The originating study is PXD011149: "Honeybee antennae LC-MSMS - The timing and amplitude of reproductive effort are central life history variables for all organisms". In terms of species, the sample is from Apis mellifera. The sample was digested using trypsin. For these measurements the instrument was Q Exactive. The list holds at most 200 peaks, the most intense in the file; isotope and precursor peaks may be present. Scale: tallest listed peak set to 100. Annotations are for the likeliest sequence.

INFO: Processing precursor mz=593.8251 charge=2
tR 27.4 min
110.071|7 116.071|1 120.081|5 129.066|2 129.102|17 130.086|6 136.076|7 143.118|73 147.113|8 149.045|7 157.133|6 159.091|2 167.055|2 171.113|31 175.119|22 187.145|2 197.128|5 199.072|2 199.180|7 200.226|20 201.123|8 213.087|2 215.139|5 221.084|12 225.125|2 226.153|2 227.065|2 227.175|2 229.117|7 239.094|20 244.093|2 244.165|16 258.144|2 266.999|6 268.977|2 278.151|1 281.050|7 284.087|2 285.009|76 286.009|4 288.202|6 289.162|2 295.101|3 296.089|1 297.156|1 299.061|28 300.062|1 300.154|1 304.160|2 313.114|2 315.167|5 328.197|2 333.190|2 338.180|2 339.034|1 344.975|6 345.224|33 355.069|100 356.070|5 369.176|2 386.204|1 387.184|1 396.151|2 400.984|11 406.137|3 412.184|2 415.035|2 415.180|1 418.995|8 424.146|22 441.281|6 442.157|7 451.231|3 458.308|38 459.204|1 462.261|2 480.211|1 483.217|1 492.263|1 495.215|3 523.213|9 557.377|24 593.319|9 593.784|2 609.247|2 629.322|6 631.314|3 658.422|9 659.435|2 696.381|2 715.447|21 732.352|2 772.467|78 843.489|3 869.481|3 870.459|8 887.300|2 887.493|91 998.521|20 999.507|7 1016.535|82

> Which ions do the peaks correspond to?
[(175.119, "y1 +R"), (288.202, "y2 +L"), (345.224, "y3 +G"), (458.308, "y4 +I"), (557.377, "y5 +V"), (658.422, "y6 +T"), (715.447, "y7 +G"), (772.467, "y8 +G"), (887.493, "y9 +N(+0.98)"), (1016.535, "y10 +E"), (171.113, "b2 +AV"), (300.154, "b3 +E"), (415.180, "b4 +N(+0.98)"), (328.197, "y3-NH3"), (441.281, "y4-NH3"), (869.481, "y9-H2O"), (870.459, "y9-NH3"), (998.521, "y10-H2O"), (999.507, "y10-NH3"), (143.118, "a2"), (201.123, "internal TV"), (229.117, "internal VE"), (258.144, "internal GTV"), (315.167, "internal GGTV")]

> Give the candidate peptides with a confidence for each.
{"AVEN(+0.98)GGTVIGLR": 0.99}

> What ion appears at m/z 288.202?
m/z 288.202 corresponds to y2, i.e. the last 2 residues (LR), charge 1+.

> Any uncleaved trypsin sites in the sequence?
No missed sites.